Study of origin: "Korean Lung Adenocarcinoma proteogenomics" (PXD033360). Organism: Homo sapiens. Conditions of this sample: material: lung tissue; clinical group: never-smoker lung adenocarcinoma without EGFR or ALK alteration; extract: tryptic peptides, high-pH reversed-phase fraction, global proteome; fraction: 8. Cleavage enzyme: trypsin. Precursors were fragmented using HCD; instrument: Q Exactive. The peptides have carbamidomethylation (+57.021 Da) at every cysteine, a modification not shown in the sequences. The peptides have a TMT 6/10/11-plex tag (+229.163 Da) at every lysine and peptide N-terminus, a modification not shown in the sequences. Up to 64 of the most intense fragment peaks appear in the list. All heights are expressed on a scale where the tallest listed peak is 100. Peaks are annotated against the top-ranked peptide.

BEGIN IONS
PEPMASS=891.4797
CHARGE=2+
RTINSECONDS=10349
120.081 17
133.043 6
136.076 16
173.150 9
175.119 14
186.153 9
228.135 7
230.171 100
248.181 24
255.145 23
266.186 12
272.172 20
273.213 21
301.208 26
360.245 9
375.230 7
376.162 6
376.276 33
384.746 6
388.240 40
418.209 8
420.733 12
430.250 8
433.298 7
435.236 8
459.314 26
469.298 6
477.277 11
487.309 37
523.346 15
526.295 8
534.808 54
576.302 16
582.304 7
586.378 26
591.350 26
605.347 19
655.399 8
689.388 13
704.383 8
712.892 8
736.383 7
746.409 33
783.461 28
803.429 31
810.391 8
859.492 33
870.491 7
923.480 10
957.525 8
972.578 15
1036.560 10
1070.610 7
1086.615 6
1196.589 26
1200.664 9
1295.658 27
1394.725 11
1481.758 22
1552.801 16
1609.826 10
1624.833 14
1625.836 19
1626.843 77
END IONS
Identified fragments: [(120.081, "imm(F)"), (133.043, "imm(C(cam))"), (136.076, "imm(Y)"), (175.119, "y1"), (228.135, "internal-LN"), (230.171, "tag ion"), (255.145, "y2-NH3"), (272.172, "y2"), (273.213, "a1"), (301.208, "b1"), (360.245, "a2"), (376.162, "internal-NNF"), (388.240, "b2"), (418.209, "y3-NH3"), (435.236, "y3"), (459.314, "a3"), (469.298, "b3-H2O"), (487.309, "b3"), (582.304, "y4"), (586.378, "b4"), (746.409, "b5"), (810.391, "y6"), (859.492, "b6"), (923.480, "y7"), (972.578, "b7"), (1036.560, "y8"), (1086.615, "b8"), (1196.589, "y9"), (1200.664, "b9"), (1295.658, "y10"), (1394.725, "y11"), (1481.758, "y12")]
Putative IDs:
1) ASVVCLLNNFYPR, probability 0.99
Error: -2.7 ppm | Explained intensity: 54% | Cleavages seen: 12 of 12 | Neutral mass: 1780.945 Da | Order not shown by the fragments: none